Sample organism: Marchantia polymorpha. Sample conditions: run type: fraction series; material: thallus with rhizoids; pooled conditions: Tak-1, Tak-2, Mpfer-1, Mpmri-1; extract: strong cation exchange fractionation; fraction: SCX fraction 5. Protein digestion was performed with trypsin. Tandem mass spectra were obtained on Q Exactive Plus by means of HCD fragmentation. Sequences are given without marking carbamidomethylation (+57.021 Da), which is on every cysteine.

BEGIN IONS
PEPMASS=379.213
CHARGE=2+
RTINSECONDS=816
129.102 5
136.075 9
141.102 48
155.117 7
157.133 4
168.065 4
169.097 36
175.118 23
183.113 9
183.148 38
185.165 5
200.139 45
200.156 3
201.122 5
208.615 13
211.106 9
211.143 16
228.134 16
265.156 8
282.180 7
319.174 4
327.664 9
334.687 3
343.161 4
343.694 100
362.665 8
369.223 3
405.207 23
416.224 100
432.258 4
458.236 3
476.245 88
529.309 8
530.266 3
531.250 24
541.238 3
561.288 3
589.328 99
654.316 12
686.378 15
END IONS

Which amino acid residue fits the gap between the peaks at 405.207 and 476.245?
The gap equals 71.038 and corresponds to alanine (A), which has a residue mass of 71.037.

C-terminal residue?
Arginine [R].

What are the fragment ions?
a(2): 141.102
b(2): 169.097
y(1): 175.118
int(PL-CO): 183.148
int(PL): 211.143
b(3): 282.180
y(6)-H2O++: 334.687
y(6)++: 343.694
y(3): 405.207
y(4)-H2O: 458.236
y(4): 476.245
y(5): 589.328
y(6): 686.378

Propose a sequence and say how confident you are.
APLATER
Probability: 99%
Likely also present: NLDPSGR, charge 2, m/z 379.69; its peaks: b(2) 228.134, y(3) 319.174, b(3) 343.161, y(4) 416.224, y(5) 531.250